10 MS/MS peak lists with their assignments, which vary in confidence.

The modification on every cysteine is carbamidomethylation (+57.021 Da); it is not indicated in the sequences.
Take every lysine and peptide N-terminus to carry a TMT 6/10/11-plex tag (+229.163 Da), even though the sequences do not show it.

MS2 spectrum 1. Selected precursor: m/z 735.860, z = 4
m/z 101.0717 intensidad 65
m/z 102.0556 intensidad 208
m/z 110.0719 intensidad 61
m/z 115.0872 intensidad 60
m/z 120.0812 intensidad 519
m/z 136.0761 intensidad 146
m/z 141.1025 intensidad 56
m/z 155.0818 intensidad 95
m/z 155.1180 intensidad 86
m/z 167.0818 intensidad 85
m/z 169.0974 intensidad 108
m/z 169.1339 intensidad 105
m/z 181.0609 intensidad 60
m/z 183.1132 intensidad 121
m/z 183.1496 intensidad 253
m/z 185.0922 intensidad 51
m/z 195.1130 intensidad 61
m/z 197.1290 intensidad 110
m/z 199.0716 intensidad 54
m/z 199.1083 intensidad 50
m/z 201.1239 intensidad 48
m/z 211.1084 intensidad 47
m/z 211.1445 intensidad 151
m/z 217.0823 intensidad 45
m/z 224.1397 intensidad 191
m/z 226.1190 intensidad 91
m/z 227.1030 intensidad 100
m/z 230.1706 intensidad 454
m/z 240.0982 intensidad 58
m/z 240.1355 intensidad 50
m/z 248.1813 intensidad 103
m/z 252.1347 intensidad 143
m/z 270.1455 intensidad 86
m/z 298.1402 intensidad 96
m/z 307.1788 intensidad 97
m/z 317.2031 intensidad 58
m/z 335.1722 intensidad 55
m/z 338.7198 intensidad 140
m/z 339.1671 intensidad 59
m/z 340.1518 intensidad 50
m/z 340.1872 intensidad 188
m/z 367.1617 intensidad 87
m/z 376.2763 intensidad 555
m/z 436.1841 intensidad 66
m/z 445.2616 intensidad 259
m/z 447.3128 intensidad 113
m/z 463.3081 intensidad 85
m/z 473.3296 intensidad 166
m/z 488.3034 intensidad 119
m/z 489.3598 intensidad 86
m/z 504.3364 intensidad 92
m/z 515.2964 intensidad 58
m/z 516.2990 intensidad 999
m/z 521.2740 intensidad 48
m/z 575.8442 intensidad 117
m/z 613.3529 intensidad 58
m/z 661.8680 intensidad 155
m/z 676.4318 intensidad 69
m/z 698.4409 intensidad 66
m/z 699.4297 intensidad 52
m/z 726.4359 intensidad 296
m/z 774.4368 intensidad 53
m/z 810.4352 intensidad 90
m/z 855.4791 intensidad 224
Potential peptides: no reliable match
Observed mass: 2939.411 Da

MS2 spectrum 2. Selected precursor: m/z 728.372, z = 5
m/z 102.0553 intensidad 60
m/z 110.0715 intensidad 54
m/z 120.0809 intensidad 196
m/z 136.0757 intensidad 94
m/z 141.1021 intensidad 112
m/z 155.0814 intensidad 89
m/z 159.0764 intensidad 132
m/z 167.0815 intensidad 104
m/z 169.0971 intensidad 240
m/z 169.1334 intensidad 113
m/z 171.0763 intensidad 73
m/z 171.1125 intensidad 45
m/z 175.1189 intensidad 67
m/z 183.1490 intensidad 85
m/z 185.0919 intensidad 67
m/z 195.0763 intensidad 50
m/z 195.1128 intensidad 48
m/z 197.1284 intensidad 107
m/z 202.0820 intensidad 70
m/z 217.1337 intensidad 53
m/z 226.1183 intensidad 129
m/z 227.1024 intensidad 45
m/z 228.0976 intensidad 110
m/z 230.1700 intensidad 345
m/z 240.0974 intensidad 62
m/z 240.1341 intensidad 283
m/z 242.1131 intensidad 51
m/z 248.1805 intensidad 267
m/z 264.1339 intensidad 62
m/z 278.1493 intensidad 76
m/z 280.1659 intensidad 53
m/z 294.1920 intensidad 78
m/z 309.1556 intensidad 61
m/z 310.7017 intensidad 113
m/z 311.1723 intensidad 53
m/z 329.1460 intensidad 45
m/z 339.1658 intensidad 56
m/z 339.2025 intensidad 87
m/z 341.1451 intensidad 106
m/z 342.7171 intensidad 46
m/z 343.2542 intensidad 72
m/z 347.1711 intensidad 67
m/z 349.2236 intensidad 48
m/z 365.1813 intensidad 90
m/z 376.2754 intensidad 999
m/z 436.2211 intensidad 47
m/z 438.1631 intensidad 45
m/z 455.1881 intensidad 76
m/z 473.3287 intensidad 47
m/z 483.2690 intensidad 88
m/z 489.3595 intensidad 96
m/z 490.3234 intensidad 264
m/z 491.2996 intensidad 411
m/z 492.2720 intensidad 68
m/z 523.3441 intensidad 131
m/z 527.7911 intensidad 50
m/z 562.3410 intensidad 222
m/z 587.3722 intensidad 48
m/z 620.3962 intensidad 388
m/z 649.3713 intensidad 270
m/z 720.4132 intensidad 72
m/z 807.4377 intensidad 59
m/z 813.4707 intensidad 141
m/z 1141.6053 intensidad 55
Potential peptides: not identified
Observed mass: 3636.824 Da

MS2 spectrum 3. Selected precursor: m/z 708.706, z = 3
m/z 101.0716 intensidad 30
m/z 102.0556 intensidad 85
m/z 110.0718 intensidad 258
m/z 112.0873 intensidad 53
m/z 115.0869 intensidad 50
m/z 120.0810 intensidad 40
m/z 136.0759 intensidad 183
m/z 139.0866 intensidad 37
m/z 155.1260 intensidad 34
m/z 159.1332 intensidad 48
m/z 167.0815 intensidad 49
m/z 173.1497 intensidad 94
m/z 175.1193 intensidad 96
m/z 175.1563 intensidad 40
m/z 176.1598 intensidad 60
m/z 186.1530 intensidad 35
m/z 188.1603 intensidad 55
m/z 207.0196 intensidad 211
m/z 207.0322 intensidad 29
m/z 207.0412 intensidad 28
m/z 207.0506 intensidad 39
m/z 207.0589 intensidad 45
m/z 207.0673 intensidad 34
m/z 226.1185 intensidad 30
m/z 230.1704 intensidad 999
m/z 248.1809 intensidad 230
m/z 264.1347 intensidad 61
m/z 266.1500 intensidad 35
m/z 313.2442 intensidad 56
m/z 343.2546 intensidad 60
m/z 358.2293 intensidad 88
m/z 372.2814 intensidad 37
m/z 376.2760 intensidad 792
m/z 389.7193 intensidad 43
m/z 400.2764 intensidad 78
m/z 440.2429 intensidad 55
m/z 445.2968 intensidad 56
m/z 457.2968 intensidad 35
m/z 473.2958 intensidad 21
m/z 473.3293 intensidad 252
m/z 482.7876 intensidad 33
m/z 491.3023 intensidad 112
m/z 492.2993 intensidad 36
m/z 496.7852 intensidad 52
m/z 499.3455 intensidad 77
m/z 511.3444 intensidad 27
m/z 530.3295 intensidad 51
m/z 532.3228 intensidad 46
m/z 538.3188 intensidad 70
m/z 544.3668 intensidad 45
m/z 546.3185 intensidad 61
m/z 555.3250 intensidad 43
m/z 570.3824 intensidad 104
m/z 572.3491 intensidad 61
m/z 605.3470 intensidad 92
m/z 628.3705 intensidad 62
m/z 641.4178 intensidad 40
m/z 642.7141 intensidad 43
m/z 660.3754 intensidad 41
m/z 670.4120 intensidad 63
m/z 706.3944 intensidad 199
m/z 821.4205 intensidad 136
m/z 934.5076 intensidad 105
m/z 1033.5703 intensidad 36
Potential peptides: none found
Observed mass: 2123.096 Da

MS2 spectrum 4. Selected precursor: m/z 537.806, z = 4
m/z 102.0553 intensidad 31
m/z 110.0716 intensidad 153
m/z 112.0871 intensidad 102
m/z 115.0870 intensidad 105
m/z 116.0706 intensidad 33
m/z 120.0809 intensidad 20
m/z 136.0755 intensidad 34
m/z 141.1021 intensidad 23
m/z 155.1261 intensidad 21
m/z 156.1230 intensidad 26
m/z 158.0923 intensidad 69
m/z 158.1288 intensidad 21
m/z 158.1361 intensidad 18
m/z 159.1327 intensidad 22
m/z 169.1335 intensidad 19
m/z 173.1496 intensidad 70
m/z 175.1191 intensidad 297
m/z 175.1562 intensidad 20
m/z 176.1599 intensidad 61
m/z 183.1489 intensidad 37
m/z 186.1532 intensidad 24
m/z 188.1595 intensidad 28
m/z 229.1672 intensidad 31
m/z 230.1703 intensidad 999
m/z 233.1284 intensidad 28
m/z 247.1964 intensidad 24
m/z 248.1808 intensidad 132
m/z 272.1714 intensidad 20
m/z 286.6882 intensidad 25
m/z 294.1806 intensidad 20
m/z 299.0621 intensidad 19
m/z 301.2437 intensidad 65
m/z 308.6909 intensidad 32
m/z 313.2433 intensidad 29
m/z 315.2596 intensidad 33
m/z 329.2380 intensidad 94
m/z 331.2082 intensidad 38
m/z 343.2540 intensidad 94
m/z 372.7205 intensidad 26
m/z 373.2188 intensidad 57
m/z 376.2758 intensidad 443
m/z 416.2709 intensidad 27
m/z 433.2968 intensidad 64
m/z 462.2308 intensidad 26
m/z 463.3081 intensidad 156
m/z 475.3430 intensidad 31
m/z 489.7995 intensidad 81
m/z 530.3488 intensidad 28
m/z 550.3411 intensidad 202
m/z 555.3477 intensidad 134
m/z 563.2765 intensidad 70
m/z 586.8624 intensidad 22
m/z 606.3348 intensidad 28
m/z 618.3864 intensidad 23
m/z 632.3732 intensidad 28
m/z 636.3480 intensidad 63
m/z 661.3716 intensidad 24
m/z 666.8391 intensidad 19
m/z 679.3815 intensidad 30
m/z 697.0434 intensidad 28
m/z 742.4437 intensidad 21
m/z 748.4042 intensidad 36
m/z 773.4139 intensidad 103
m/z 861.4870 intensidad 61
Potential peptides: {"VSRPYKIS[Phospho]ESSK": "95%"}
Calculated mass: 2147.1960 Da; Observed mass: 2147.195 Da
Peaks accounted for: 376.2758 [y1+], 463.3081 [y2+], 550.3411 [y3+], 679.3815 [y4+], 329.2380 [b1+], 416.2709 [b2+], 286.6882 [b3++], 661.3716 [y4-H2O+], 748.4042 [y5-H3PO4+], 861.4870 [y6-H3PO4+], 555.3477 [b3-NH3+], 586.8624 [b6-NH3++], 301.2437 [a1+], 618.3864 [int PYK], 102.0553 [imm E], 112.0871 [imm R-NH3], 136.0755 [imm Y], 230.1703 [tag ion]

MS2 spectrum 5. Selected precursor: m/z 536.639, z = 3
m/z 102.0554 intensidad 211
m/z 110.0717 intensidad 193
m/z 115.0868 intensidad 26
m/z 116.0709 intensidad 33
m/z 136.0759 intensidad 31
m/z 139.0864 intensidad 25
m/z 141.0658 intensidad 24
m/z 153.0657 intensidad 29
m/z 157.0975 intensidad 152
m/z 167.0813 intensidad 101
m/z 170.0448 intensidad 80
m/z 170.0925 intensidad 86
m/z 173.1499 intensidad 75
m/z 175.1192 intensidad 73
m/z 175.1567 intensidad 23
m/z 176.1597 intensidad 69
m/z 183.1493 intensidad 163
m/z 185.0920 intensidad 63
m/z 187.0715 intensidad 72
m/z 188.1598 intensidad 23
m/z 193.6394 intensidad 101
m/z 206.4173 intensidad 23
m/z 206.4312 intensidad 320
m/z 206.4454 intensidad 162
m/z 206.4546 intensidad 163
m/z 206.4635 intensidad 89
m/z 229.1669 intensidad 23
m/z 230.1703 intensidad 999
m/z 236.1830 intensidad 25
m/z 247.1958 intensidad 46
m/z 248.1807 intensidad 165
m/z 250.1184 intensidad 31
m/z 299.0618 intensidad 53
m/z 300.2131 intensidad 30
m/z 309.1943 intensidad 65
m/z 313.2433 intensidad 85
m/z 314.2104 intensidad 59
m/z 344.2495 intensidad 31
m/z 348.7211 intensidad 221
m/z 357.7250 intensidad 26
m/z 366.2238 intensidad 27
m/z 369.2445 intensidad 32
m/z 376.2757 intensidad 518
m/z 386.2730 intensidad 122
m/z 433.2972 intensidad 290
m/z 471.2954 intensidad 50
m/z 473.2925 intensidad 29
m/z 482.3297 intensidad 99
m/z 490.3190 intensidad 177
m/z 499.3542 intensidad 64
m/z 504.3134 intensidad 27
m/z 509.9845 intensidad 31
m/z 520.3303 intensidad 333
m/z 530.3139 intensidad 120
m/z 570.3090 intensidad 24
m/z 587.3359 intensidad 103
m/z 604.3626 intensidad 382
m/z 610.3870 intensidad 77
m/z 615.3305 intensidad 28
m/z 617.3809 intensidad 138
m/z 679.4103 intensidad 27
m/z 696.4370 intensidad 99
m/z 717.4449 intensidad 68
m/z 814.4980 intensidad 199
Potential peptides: {"RIQS[Phospho]PLNNK": "99%"}
Calculated mass: 1606.8962 Da; Observed mass: 1606.895 Da
Peaks accounted for: 376.2757 [y1+], 490.3190 [y2+], 604.3626 [y3+], 717.4449 [y4+], 814.4980 [y5+], 386.2730 [b1+], 193.6394 [b1++], 499.3542 [b2+], 314.2104 [b3++], 473.2925 [y2-NH3+], 587.3359 [y3-NH3+], 482.3297 [b2-NH3+], 610.3870 [b3-NH3+], 696.4370 [b4-H3PO4+], 348.7211 [b4-H3PO4++], 230.1703 [tag ion]

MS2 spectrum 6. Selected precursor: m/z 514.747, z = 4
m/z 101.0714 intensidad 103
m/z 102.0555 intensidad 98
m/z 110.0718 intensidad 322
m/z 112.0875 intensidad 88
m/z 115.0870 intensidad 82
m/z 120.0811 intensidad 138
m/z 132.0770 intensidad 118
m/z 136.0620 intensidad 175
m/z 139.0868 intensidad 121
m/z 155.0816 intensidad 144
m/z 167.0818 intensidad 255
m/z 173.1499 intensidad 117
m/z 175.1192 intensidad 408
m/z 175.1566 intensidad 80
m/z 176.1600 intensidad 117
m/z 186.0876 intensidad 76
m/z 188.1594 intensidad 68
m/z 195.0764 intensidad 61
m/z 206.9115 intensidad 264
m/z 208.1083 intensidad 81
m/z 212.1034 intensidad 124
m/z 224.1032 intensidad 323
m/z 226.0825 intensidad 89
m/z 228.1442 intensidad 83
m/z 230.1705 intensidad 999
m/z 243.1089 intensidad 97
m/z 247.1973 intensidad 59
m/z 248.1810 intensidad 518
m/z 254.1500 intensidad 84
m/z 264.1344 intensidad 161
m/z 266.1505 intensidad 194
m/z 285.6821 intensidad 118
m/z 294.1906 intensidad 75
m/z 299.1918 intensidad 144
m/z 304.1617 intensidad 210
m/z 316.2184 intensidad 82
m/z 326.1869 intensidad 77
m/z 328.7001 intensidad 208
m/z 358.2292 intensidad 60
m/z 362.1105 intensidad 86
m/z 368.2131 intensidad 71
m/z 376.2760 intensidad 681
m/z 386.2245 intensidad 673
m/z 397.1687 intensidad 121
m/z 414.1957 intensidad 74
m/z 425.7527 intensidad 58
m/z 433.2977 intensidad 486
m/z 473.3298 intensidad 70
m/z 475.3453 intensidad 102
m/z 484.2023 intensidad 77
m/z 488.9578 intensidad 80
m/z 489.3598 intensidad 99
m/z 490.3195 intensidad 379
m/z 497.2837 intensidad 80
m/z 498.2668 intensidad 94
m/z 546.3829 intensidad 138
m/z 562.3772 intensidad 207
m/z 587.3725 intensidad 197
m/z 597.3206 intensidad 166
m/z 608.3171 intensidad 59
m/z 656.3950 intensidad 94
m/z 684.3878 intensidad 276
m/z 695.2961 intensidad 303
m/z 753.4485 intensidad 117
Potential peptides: {"S[Phospho]SPNVANQPPS[Phospho]PGGK via the M+1 peak": "60%", "SS[Phospho]PNVANQPPS[Phospho]PGGK via the M+1 peak": "35%"}
Observed mass: 2054.959 Da (M+1 peak)
Peaks accounted for, taking the likeliest candidate: 376.2760 [y1+], 433.2977 [y2+], 490.3195 [y3+], 587.3725 [y4+], 294.1906 [y4++], 397.1687 [b1+], 484.2023 [b2+], 695.2961 [b4+], 656.3950 [y5-H3PO4+], 328.7001 [y5-H3PO4++], 753.4485 [y6-H3PO4+], 425.7527 [y7-H3PO4++], 386.2245 [b2-H3PO4+], 597.3206 [b4-H3PO4+], 212.1034 [int PGG], 362.1105 [int PPS[Phospho]], 101.0714 [imm Q], 230.1705 [tag ion]

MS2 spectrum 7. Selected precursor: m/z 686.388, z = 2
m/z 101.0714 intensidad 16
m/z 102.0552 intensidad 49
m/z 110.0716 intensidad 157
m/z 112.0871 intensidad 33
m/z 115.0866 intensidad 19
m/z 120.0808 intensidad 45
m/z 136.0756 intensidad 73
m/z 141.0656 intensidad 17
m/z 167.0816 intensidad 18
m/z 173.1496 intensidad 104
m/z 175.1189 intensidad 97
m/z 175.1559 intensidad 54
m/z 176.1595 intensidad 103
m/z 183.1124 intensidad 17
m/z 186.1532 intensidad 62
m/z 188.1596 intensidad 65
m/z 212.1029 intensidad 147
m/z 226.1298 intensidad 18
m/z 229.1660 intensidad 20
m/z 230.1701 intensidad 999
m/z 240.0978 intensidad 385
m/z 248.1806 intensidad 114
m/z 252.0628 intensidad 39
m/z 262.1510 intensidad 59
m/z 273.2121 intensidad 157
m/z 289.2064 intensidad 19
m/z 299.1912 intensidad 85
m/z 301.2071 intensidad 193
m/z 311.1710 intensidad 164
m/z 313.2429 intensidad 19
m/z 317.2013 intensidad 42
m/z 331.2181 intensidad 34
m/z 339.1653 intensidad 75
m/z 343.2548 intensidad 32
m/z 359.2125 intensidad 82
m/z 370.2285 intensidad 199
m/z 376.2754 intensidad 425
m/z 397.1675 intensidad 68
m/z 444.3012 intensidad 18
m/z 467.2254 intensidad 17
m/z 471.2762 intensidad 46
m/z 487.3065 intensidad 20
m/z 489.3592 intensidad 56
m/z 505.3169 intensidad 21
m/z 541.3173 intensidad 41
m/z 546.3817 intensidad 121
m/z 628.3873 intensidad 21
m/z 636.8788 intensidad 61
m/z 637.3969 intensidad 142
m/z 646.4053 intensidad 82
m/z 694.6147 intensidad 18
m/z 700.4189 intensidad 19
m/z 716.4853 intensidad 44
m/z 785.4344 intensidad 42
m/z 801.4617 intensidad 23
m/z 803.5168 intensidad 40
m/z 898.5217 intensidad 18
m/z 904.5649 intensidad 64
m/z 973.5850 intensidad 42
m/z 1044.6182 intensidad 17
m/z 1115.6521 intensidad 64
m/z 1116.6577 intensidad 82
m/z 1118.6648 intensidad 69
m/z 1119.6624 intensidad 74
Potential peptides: {"AS[Phospho]TSGLGIK": "98%"}
Calculated mass: 1370.7576 Da; Observed mass: 1370.761 Da
Peaks accounted for: 376.2754 [y1+], 489.3592 [y2+], 546.3817 [y3+], 716.4853 [y5+], 803.5168 [y6+], 904.5649 [y7+], 301.2071 [b1+], 973.5850 [y8-H3PO4+], 370.2285 [b2-H3PO4+], 471.2762 [b3-H3PO4+], 785.4344 [b7-H3PO4+], 898.5217 [b8-H3PO4+], 273.2121 [a1+], 637.3969 [prec-H3PO4++], 230.1701 [tag ion]

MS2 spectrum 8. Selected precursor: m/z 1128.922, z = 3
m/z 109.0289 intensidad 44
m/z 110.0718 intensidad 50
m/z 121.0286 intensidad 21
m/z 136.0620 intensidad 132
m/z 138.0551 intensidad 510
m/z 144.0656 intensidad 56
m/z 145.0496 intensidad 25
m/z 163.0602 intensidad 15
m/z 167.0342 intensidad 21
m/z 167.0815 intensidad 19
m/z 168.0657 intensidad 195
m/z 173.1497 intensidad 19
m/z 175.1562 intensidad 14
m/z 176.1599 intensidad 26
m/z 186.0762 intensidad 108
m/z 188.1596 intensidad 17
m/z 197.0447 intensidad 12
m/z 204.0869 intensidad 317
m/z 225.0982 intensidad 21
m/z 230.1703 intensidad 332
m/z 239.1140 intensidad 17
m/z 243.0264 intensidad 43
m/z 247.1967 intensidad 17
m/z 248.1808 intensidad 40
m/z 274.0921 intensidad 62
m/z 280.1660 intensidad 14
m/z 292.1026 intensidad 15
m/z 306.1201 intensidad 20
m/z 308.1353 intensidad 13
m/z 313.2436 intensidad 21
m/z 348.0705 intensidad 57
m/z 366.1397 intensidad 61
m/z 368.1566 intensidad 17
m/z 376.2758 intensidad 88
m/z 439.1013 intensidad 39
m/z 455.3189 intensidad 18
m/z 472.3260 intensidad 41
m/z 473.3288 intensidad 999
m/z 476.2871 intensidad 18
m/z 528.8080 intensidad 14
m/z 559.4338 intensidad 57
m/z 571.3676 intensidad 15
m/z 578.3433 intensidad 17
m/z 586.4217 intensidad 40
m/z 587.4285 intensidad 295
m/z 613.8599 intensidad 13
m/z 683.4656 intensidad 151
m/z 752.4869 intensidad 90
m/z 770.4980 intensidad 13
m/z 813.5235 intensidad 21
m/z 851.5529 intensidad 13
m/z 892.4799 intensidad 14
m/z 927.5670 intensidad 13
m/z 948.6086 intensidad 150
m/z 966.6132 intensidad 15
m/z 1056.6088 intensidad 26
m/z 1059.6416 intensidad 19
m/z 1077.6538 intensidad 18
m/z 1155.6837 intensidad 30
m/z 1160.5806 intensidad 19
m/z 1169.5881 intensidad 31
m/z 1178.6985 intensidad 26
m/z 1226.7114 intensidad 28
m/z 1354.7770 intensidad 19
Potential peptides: unknown
Observed mass: 3383.744 Da

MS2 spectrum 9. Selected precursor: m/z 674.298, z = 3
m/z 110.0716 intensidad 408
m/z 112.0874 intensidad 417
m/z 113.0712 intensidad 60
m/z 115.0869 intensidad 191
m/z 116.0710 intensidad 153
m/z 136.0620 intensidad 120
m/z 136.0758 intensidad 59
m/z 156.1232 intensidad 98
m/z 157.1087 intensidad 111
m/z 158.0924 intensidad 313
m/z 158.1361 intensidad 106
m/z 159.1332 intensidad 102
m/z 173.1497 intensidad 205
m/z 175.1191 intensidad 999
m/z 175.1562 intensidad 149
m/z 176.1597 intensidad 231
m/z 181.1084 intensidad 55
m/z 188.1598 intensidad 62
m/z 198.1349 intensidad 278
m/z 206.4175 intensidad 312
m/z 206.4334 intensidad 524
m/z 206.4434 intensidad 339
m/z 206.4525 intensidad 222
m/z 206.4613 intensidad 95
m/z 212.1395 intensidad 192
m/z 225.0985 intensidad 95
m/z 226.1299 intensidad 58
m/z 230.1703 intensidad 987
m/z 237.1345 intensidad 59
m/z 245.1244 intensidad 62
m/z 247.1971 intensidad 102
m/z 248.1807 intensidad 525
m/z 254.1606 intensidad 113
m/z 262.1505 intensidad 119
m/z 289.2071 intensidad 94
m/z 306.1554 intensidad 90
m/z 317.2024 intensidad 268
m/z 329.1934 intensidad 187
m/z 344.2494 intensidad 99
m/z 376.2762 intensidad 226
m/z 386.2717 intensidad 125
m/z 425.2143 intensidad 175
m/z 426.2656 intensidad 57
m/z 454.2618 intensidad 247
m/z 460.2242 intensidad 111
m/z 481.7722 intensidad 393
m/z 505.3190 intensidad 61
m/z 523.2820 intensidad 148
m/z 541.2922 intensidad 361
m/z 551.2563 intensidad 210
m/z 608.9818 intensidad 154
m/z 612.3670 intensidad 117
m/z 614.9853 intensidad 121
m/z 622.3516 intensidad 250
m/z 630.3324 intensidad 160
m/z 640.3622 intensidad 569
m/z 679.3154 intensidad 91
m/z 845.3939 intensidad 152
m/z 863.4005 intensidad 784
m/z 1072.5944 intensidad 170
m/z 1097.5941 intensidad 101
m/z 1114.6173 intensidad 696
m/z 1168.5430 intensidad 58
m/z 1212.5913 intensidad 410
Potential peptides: {"SHSVPRS[Phospho]PSQGS[Phospho]YSR": "95%"}
Calculated mass: 2019.8768 Da; Observed mass: 2019.872 Da
Peaks accounted for: 175.1191 [y1+], 262.1505 [y2+], 425.2143 [y3+], 317.2024 [b1+], 454.2618 [b2+], 541.2922 [b3+], 640.3622 [b4+], 157.1087 [y1-H2O+], 158.0924 [y1-NH3+], 245.1244 [y2-NH3+], 551.2563 [y5-H3PO4+], 679.3154 [y6-H3PO4+], 863.4005 [y8-H3PO4+], 523.2820 [b3-H2O+], 622.3516 [b4-H2O+], 481.7722 [b7-H3PO4++], 289.2071 [a1+], 426.2656 [a2+], 612.3670 [a4+], 110.0716 [imm H], 112.0874 [imm R-NH3], 136.0758 [imm Y], 230.1703 [tag ion]

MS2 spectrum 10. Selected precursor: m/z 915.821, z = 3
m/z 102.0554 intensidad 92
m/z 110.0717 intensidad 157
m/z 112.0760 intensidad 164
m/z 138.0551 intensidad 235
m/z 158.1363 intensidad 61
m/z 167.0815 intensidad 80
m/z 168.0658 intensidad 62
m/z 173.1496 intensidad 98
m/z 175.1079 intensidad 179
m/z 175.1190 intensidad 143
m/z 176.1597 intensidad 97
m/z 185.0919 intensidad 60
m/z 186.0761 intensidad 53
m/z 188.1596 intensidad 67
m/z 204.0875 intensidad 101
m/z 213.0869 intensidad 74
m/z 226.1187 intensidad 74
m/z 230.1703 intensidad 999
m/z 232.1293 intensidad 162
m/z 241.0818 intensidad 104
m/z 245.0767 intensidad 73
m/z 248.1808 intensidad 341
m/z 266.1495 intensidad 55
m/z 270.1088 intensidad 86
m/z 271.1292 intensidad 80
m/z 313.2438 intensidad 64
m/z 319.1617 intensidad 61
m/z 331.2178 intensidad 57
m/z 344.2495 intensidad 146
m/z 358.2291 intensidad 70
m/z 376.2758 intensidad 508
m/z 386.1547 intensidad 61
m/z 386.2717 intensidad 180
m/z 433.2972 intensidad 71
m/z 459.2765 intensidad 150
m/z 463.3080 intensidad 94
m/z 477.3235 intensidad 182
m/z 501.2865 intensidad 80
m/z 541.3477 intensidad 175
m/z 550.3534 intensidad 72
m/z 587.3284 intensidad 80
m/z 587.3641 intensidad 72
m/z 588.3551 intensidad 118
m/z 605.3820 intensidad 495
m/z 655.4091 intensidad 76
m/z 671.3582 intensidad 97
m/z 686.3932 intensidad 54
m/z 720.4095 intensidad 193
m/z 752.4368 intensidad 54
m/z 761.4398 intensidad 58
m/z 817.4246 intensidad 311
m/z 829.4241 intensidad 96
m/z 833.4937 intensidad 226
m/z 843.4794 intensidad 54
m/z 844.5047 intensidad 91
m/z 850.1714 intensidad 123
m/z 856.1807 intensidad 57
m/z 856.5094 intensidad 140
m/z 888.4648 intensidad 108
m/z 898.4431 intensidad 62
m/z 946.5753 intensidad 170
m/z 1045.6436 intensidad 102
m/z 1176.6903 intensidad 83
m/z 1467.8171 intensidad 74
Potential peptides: unassigned
Observed mass: 2744.441 Da

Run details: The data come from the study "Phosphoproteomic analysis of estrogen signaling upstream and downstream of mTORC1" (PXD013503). The sample derives from Homo sapiens. For these measurements the instrument was Q Exactive.